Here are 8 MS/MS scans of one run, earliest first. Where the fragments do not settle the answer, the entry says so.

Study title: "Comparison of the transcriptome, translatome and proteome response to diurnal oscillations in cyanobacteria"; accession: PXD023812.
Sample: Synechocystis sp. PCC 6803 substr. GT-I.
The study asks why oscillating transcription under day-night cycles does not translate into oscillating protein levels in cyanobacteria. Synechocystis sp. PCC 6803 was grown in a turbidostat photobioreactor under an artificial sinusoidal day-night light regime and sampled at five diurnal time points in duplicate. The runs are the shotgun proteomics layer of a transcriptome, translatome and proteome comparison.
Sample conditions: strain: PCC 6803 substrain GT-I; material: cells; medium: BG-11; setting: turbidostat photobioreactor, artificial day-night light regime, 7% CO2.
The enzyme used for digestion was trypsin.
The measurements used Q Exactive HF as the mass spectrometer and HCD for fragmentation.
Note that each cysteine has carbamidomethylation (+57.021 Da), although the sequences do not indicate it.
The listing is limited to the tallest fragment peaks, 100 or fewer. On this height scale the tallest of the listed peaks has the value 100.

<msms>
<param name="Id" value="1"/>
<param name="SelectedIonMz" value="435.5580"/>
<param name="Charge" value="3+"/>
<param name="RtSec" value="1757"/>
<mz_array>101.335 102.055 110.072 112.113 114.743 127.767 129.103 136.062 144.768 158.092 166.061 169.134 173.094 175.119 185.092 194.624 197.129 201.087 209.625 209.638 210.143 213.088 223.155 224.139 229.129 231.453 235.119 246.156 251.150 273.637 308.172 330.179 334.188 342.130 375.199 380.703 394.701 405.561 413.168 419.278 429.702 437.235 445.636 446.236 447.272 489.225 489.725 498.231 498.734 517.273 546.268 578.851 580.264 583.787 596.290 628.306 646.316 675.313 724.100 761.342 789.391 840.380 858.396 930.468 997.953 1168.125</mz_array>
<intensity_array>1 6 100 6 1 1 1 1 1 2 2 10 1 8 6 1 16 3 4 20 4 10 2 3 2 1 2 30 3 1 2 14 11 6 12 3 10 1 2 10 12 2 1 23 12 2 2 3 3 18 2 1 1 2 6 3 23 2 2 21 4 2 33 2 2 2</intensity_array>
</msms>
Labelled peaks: {"immonium E": 102.06, "immonium H": 110.07, "a(1)": 112.11, "y(1)-NH3": 158.09, "a(2)": 169.13, "EA-CO internal": 173.09, "y(1)": 175.12, "PD-CO internal": 185.09, "b(2)": 197.13, "EA internal": 201.09, "PD internal": 213.09, "IH-CO internal": 223.16, "b(4)^2+": 224.14, "y(2)-NH3": 229.13, "HP internal": 235.12, "y(2)": 246.16, "IH internal": 251.15, "GIH internal": 308.17, "b(6)^2+": 330.18, "PDE internal": 342.13, "y(3)": 375.20, "b(7)^2+": 394.70, "PDEA internal": 413.17, "a(4)": 419.28, "y(8)^2+": 429.70, "y(4)": 446.24, "b(4)": 447.27, "y(9)-H2O^2+": 489.23, "y(9)-H2O^2+ isotope": 489.73, "y(9)^2+": 498.23, "y(9)^2+ isotope": 498.73, "y(5)": 517.27, "y(6)-H2O": 628.31, "y(6)": 646.32, "y(7)": 761.34, "y(8)-H2O": 840.38, "y(8)": 858.40, "b(9)": 930.47}
Suggested sequence: (+26)-LGIHPDEAAEAR
Certainty: more likely than not, 70%
Other possibilities: something else (less likely, 30%)
Neutral mass: 1303.652 Da

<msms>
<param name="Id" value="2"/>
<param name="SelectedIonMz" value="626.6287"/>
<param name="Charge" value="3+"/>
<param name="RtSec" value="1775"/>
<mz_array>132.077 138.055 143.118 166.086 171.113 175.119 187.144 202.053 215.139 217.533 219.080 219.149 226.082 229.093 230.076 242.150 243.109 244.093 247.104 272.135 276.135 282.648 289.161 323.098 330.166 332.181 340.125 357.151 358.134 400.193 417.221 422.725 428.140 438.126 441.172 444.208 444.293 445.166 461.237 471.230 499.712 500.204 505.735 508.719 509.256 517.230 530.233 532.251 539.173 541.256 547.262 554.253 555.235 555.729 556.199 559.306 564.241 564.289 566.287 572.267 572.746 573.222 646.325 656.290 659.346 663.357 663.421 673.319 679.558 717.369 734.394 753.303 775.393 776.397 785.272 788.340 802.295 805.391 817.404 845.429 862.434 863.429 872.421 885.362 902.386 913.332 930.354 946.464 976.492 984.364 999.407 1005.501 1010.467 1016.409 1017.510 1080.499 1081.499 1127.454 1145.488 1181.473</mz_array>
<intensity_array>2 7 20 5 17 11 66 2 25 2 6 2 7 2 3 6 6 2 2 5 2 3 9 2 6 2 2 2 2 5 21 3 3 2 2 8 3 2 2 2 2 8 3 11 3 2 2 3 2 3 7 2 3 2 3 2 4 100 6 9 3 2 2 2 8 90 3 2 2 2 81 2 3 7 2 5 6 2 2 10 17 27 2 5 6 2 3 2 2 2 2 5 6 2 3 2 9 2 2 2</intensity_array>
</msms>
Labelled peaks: {"AV-CO internal": 143.12, "AV internal": 171.11, "y(1)": 175.12, "a(2)": 187.14, "b(2)": 215.14, "NN internal": 229.09, "N(deam)N internal": 230.08, "NQ internal": 243.11, "y(2)-NH3": 272.14, "FQ internal": 276.14, "y(4)^2+": 282.65, "y(2)": 289.16, "b(3)": 330.17, "y(5)^2+": 332.18, "NNQ internal": 357.15, "N(deam)NQ internal": 358.13, "y(3)-NH3": 400.19, "y(3)": 417.22, "b(4)": 444.21, "TDNN internal": 445.17, "y(4)-NH3": 547.26, "b(5)-H2O": 554.25, "b(5)-NH3": 555.24, "y(4)": 564.29, "b(5)": 572.27, "y(5)-NH3": 646.33, "b(6)-NH3": 656.29, "y(5)": 663.36, "b(6)": 673.32, "y(6)-NH3": 717.37, "y(6)": 734.39, "b(7)": 788.34, "y(7)-NH3": 845.43, "b(8)-NH3": 885.36, "b(8)": 902.39, "y(8)": 976.49, "b(9)-NH3": 999.41, "b(10)-NH3": 1127.45}
Suggested sequence: TLN(deam)NQTDNNQAVFQNR
Certainty: highly likely, 95%
Elemental formula: C76H120N26O30
Intensity explained: 69%
Bond coverage: 13 of 15
Species: Synechocystis sp.
Neutral mass: 1876.864 Da

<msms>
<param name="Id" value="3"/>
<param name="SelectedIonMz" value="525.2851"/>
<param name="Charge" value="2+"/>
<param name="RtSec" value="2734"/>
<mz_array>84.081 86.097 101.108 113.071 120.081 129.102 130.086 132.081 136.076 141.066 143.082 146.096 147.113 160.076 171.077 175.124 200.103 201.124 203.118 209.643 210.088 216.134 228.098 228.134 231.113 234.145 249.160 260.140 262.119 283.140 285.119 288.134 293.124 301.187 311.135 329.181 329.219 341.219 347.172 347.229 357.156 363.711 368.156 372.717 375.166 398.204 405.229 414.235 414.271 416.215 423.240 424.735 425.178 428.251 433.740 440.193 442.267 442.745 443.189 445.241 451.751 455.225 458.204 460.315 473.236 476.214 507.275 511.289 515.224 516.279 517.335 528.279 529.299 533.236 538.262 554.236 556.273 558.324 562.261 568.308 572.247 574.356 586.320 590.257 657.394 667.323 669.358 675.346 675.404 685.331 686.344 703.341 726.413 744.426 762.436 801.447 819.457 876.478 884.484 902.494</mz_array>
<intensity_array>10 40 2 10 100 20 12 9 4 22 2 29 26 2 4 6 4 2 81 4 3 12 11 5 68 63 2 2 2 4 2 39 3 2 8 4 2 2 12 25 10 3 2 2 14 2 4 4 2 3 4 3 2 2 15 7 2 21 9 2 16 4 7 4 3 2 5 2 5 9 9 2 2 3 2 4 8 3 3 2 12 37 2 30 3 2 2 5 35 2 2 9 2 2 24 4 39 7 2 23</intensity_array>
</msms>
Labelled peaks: {"immonium K-NH3": 84.08, "immonium L/I": 86.10, "immonium K": 101.11, "immonium F": 120.08, "y(1)-H2O": 129.10, "y(1)-NH3": 130.09, "a(1)": 146.10, "y(1)": 147.11, "LS internal": 201.12, "a(2)": 203.12, "y(2)-H2O": 216.13, "GGL internal": 228.13, "b(2)": 231.11, "y(2)": 234.15, "a(3)": 260.14, "b(3)": 288.13, "TGGL internal": 329.18, "y(3)-H2O": 329.22, "GGLL internal": 341.22, "a(4)": 347.17, "y(3)": 347.23, "b(4)-H2O": 357.16, "y(8)-H2O^2+": 372.72, "b(4)": 375.17, "b(5)-H2O": 458.20, "y(4)": 460.32, "b(5)": 476.21, "b(6)-H2O": 515.22, "p-H2O^2+": 516.28, "y(5)": 517.34, "b(6)": 533.24, "a(7)": 562.26, "b(7)-H2O": 572.25, "y(6)": 574.36, "b(7)": 590.26, "y(7)-H2O": 657.39, "a(8)": 675.35, "y(7)": 675.40, "b(8)-H2O": 685.33, "b(8)": 703.34, "y(8)-H2O": 744.43, "y(8)": 762.44, "y(9)-H2O": 801.45, "y(9)": 819.46, "y(10)": 876.48}
Suggested sequence: (+26)-FGGSTGGLLSK
Certainty: less likely, 35%
Other possibilities: something else (more likely than not, 65%)
Neutral mass: 1048.556 Da

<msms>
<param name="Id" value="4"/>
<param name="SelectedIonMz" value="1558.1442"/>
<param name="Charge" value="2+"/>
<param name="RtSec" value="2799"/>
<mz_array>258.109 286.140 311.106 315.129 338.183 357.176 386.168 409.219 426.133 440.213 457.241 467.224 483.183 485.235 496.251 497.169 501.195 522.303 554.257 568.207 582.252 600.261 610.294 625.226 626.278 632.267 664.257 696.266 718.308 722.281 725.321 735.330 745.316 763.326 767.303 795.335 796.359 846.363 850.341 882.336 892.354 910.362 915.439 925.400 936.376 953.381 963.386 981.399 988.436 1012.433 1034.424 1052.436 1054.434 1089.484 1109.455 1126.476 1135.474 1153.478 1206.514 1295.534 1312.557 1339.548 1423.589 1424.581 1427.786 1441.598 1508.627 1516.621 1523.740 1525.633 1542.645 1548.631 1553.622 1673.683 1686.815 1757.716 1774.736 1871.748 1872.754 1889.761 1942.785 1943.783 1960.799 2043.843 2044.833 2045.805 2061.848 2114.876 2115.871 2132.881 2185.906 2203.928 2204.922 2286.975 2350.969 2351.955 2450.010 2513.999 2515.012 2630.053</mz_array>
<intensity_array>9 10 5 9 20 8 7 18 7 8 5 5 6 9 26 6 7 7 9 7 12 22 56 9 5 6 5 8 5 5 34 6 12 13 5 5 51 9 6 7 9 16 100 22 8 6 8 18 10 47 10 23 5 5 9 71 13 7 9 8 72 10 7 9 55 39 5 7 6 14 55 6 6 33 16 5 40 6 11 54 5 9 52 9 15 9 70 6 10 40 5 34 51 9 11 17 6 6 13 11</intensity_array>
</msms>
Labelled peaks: {"GEA internal": 258.11, "b(3)": 286.14, "YM(ox) internal": 311.11, "GEAG internal": 315.13, "y(2)": 338.18, "b(4)": 357.18, "y(3)": 409.22, "DYM(ox) internal": 426.13, "a(6)": 457.24, "b(6)-H2O": 467.22, "b(6)": 485.24, "y(4)": 496.25, "ADYM(ox) internal": 497.17, "b(7)-H2O": 582.25, "b(7)": 600.26, "y(5)": 610.29, "y(6)": 725.32, "a(8)": 735.33, "b(8)-H2O": 745.32, "b(8)": 763.33, "y(7)": 796.36, "b(9)-CH4SO": 846.36, "b(9)-H2O": 892.35, "b(9)": 910.36, "y(8)": 925.40, "y(16)-H2O^2+": 936.38, "b(10)-H2O": 963.39, "b(10)": 981.40, "b(11)-CH4SO": 988.44, "y(9)": 1012.43, "b(11)-H2O": 1034.42, "b(11)": 1052.44, "b(12)-CH4SO": 1089.48, "y(10)-NH3": 1109.46, "y(10)": 1126.48, "b(12)-H2O": 1135.47, "b(12)": 1153.48, "b(13)-H2O": 1206.51, "y(11)-NH3": 1295.53, "y(11)": 1312.56, "b(14)": 1339.55, "y(12)-H2O": 1423.59, "y(12)-NH3": 1424.58, "y(12)": 1441.60, "y(13)": 1542.65, "p-NH3^2+": 1548.63, "b(16)-H2O": 1553.62, "y(14)": 1673.68, "y(15)-NH3": 1757.72, "y(15)": 1774.74, "y(16)-H2O": 1871.75, "y(16)-H2O isotope": 1872.75, "y(16)": 1889.76, "y(17)-H2O": 1942.79, "y(17)-NH3": 1943.78, "y(17)": 1960.80, "y(18)-H2O": 2043.84, "y(18)-NH3": 2044.83, "y(18)": 2061.85, "y(19)-H2O": 2114.88, "y(19)-NH3": 2115.87, "y(19)": 2132.88, "y(20)-H2O": 2185.91, "y(20)": 2203.93, "y(20) isotope": 2204.92, "y(21)": 2350.97, "y(21) isotope": 2351.96, "y(22)-CH4SO": 2450.01, "y(22)": 2514.00, "y(22) isotope": 2515.01}
Suggested sequence: VGEAGADYM(ox)AATADTMTEWNSEADNSAYR selected as M+2
Certainty: highly likely, 95%
Elemental formula: C128H189N35O52S2
Intensity explained: 79%
Bond coverage: 24 of 28
Species: Synechocystis sp.
Neutral mass: 3114.274 Da (M+2 peak)

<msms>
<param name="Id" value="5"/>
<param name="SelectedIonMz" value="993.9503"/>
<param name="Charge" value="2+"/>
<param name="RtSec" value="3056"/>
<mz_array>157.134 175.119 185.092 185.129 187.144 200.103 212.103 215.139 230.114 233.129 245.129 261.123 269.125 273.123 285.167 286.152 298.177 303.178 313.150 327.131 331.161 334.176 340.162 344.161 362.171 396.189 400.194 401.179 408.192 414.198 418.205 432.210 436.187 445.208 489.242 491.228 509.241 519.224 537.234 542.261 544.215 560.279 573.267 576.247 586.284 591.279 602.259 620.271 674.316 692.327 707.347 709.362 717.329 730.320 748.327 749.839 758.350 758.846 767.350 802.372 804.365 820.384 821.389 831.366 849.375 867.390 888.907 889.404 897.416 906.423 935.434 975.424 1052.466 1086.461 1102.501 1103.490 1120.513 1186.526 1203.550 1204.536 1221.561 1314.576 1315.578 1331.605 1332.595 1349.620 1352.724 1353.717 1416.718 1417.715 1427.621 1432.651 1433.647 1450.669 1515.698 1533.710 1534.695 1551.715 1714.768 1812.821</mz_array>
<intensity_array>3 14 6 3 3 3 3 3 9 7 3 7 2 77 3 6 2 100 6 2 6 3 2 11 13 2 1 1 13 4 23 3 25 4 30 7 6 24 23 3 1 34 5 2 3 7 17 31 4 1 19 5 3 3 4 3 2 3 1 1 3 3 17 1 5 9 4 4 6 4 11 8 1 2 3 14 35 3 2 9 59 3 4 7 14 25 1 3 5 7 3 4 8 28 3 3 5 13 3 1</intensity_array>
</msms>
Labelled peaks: {"y(1)": 175.12, "TQ-H2O internal": 212.10, "TQ internal": 230.11, "PY-CO internal": 233.13, "a(2)": 245.13, "PY internal": 261.12, "b(2)": 273.12, "y(2)-H2O": 285.17, "y(2)-NH3": 286.15, "y(2)": 303.18, "TTQ-H2O internal": 313.15, "TTQ internal": 331.16, "PYT-H2O internal": 344.16, "PYT internal": 362.17, "y(3)-H2O": 400.19, "y(3)-NH3": 401.18, "a(3)": 408.19, "y(3)": 418.21, "TTQT internal": 432.21, "b(3)": 436.19, "y(4)": 489.24, "a(4)": 509.24, "b(4)-H2O": 519.22, "b(4)": 537.23, "y(5)": 560.28, "PYTTQ internal": 591.28, "b(5)-H2O": 620.27, "PYTTQT internal": 692.33, "y(6)": 707.35, "y(13)-NH3^2+": 717.33, "b(6)-H2O": 748.33, "y(14)-H2O^2+": 767.35, "y(7)-NH3": 804.37, "y(7)": 821.39, "b(7)-H2O": 849.38, "b(7)": 867.39, "y(16)-H2O^2+": 897.42, "y(16)^2+": 906.42, "y(8)": 935.43, "y(9)-NH3": 975.42, "b(9)": 1052.47, "y(10)-H2O": 1102.50, "y(10)-NH3": 1103.49, "y(10)": 1120.51, "y(11)-H2O": 1203.55, "y(11)-NH3": 1204.54, "y(11)": 1221.56, "y(12)-H2O": 1331.61, "y(12)-NH3": 1332.60, "y(12)": 1349.62, "b(12)": 1427.62, "y(13)-H2O": 1432.65, "y(13)-NH3": 1433.65, "y(13)": 1450.67, "y(14)-H2O": 1533.71, "y(14)-NH3": 1534.70, "y(14)": 1551.72, "y(15)": 1714.77}
Suggested sequence: (fo)-FPYTTQTQGNNFAADQR
Certainty: more likely than not, 80%
Other possibilities: something else (less likely, 20%)
Neutral mass: 1985.886 Da

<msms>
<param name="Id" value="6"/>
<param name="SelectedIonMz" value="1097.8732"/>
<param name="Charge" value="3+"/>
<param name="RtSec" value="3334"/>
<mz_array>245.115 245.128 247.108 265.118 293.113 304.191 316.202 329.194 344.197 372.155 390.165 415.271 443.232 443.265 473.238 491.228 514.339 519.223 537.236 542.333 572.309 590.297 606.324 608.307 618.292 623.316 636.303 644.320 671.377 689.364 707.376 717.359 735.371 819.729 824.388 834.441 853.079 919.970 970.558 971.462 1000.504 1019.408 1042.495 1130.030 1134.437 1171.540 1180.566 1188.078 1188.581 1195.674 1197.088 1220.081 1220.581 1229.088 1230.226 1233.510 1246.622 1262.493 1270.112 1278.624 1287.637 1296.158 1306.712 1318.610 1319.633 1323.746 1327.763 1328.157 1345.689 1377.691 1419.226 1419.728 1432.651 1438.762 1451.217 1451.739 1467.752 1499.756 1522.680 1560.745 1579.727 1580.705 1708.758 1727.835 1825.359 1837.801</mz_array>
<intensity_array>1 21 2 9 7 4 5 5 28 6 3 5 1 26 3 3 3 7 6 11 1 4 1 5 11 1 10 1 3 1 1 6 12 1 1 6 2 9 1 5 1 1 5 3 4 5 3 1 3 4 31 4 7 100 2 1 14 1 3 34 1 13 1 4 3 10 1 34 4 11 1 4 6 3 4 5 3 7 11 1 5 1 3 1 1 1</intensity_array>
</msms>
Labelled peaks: {"PF internal": 245.13, "a(2)": 265.12, "b(2)": 293.11, "y(3)": 329.19, "PFV internal": 344.20, "b(3)-H2O": 372.16, "b(3)": 390.17, "PFVV internal": 443.27, "b(4)-H2O": 519.22, "b(4)": 537.24, "PFVVV internal": 542.33, "a(5)": 608.31, "b(5)-H2O": 618.29, "b(5)": 636.30, "a(6)": 707.38, "b(6)-H2O": 717.36, "b(6)": 735.37, "b(7)": 834.44, "y(16)^2+": 919.97, "y(9)": 970.56, "y(18)-NH3^2+": 1042.50, "y(20)^2+": 1130.03, "y(21)^2+": 1180.57, "y(11)": 1195.67, "y(22)-CH4SO^2+": 1197.09, "y(22)-H2O^2+": 1220.08, "y(22)-NH3^2+": 1220.58, "y(22)^2+": 1229.09, "y(23)-CH4SO^2+": 1246.62, "y(23)-NH3^2+": 1270.11, "y(23)^2+": 1278.62, "y(24)-CH4SO^2+": 1296.16, "y(12)-NH3": 1306.71, "b(12)-H2O": 1319.63, "y(12)": 1323.75, "y(24)^2+": 1328.16, "y(25)-CH4SO^2+": 1345.69, "y(25)^2+": 1377.69, "y(26)-CH4SO^2+": 1419.23, "y(26)-CH4SO^2+ isotope": 1419.73, "y(13)": 1438.76, "y(26)^2+": 1451.22, "y(27)-CH4SO^2+": 1467.75, "y(27)^2+": 1499.76}
Suggested sequence: EYPFVVVPTGTM(ox)DERDDQPQLSQLSLPGR selected as M+1
Certainty: almost certain, 99%
Elemental formula: C143H224N38O49S
Intensity explained: 82%
Bond coverage: 14 of 28
Species: Synechocystis sp.
Neutral mass: 3290.598 Da (M+1 peak)

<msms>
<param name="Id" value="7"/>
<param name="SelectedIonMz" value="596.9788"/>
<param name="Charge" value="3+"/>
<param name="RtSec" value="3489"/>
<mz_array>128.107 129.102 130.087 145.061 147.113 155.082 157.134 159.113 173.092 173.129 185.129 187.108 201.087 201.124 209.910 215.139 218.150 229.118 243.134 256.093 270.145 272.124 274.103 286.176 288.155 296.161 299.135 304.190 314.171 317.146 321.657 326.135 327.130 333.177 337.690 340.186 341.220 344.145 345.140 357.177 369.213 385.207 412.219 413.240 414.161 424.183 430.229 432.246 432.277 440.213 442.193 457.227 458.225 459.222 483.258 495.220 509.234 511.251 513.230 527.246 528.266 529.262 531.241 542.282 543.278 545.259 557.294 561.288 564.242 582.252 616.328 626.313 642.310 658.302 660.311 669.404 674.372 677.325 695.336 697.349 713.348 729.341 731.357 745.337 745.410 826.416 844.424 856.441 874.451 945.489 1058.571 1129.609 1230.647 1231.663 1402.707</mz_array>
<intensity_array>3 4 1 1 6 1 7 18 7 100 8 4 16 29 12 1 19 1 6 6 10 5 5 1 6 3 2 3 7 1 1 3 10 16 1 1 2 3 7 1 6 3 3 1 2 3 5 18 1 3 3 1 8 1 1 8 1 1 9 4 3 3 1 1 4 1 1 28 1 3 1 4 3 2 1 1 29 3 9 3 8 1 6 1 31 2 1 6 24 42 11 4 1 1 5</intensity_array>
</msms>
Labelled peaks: {"y(1)-H2O": 129.10, "y(1)-NH3": 130.09, "y(1)": 147.11, "TA-H2O internal": 155.08, "AI-CO internal": 157.13, "SV-CO internal": 159.11, "TA internal": 173.09, "a(2)": 173.13, "AI internal": 185.13, "SV internal": 187.11, "AE internal": 201.09, "b(2)": 201.12, "LE-CO internal": 215.14, "y(2)": 218.15, "EV internal": 229.12, "LE internal": 243.13, "N(deam)GT-H2O internal": 256.09, "b(3)-H2O": 270.15, "VN(deam)G internal": 272.12, "N(deam)GT internal": 274.10, "TAI internal": 286.18, "b(3)": 288.16, "IAE-H2O internal": 296.16, "IAE internal": 314.17, "EVD-H2O internal": 326.14, "y(3)": 333.18, "y(6)^2+": 337.69, "EVD internal": 344.15, "N(deam)GTA internal": 345.14, "b(4)-H2O": 369.21, "AIAE internal": 385.21, "ALEV internal": 413.24, "y(4)": 432.25, "LEVD internal": 457.23, "y(5)-H2O": 543.28, "y(5)": 561.29, "b(7)-H2O": 642.31, "y(6)": 674.37, "b(8)-H2O": 713.35, "b(8)": 731.36, "y(7)": 745.41, "y(8)-H2O": 856.44, "y(8)": 874.45, "y(9)": 945.49, "y(10)": 1058.57, "y(11)": 1129.61, "y(14)": 1402.71}
Suggested sequence: SISVN(deam)GTAIAEALEVDAK
Certainty: highly likely, 85%
Other possibilities: something else (less likely, 15%)
Elemental formula: C76H129N19O30
Intensity explained: 79%
Bond coverage: 14 of 17
Species: Synechocystis sp.
Neutral mass: 1787.915 Da

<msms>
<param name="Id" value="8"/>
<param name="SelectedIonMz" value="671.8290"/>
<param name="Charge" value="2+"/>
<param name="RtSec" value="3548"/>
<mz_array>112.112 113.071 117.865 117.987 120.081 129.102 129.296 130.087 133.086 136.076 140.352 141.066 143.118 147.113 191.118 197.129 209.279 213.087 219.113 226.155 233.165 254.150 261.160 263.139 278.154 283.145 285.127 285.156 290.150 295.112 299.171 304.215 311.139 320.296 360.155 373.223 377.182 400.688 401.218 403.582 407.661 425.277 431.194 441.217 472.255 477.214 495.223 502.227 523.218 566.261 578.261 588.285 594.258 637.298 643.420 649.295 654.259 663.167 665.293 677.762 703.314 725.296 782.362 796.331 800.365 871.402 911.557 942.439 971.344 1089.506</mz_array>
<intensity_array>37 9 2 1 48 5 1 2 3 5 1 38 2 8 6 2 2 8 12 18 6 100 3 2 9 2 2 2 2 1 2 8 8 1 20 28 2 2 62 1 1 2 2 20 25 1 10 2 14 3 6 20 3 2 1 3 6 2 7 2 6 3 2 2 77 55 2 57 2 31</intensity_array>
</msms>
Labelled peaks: {"a(2)": 113.07, "immonium F": 120.08, "y(1)-H2O": 129.10, "y(1)-NH3": 130.09, "immonium Y": 136.08, "b(2)": 141.07, "y(1)": 147.11, "FA-CO internal": 191.12, "PD internal": 213.09, "FA internal": 219.11, "a(3)": 226.16, "LF-CO internal": 233.17, "b(3)": 254.15, "LF internal": 261.16, "y(2)": 278.15, "FY-CO internal": 283.15, "FAA internal": 290.15, "YM internal": 295.11, "FY internal": 311.14, "PDF internal": 360.16, "a(4)": 373.22, "y(6)^2+": 400.69, "b(4)": 401.22, "APDF internal": 431.19, "y(3)": 441.22, "b(5)": 472.26, "PDFY internal": 523.22, "y(4)": 588.29, "PDFYM internal": 654.26, "y(5)": 703.31, "y(6)": 800.37, "y(7)": 871.40, "y(8)": 942.44, "y(9)": 1089.51}
Suggested sequence: (+26)-GGLFAAPDFYMK
Certainty: highly likely, 90%
Intensity explained: 85%
Bond coverage: 10 of 11
Species: Synechocystis sp.
Neutral mass: 1341.643 Da